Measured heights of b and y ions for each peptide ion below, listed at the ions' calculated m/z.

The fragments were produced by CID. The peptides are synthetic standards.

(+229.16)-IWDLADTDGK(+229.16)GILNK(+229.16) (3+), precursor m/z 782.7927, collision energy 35
343.254 / 6 <b1+>
376.276 / 3 <y1+>
490.319 / 5 <y2+>
529.334 / 3 <b2+>
594.397 / 100 <y7++>
603.403 / 7 <y3+>
644.361 / 28 <b3+>
651.911 / 2 <y8++>
702.435 / 45 <y9++>
716.487 / 2 <y4+>
757.445 / 4 <b4+>
759.948 / 7 <y10++>
795.467 / 4 <y11++>
815.946 / 5 <b11++>
828.482 / 4 <b5+>
852.009 / 30 <y12++>
872.488 / 9 <b12++>
909.522 / 5 <y13++>
929.030 / 5 <b13++>
943.509 / 22 <b6+>
986.051 / 6 <b14++>
1002.562 / 28 <y14++>
1159.583 / 29 <b8+>
1187.788 / 2 <y7+>

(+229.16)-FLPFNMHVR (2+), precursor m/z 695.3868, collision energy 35
274.187 / 2 <y2+>
377.239 / 50 <b1+>
411.246 / 3 <y3+>
450.729 / 1 <y7++>
490.323 / 43 <b2+>
507.271 / 2 <y8++>
542.287 / 4 <y4+>
558.797 / 22 <b7++>
587.375 / 4 <b3+>
608.331 / 13 <b8++>
656.330 / 9 <y5+>
734.444 / 4 <b4+>
803.398 / 7 <y6+>
848.487 / 13 <b5+>
900.451 / 100 <y7+>
979.527 / 24 <b6+>
1013.535 / 35 <y8+>
1116.586 / 9 <b7+>
1215.655 / 10 <b8+>

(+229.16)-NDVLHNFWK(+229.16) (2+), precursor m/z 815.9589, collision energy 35
344.213 / 12 <b1+>
376.276 / 31 <y1+>
404.729 / 1 <b5++>
459.240 / 100 <b2+>
461.751 / 4 <b6++>
480.766 / 2 <y5++>
535.285 / 4 <b7++>
537.308 / 2 <y6++>
558.308 / 55 <b3+>
562.355 / 42 <y2+>
586.843 / 1 <y7++>
644.356 / 4 <y8++>
671.393 / 61 <b4+>
709.423 / 40 <y3+>
808.451 / 8 <b5+>
823.466 / 34 <y4+>
922.494 / 28 <b6+>
960.525 / 65 <y5+>
1069.563 / 21 <b7+>
1073.609 / 41 <y6+>
1172.678 / 45 <y7+>
1255.642 / 15 <b8+>
1287.705 / 9 <y8+>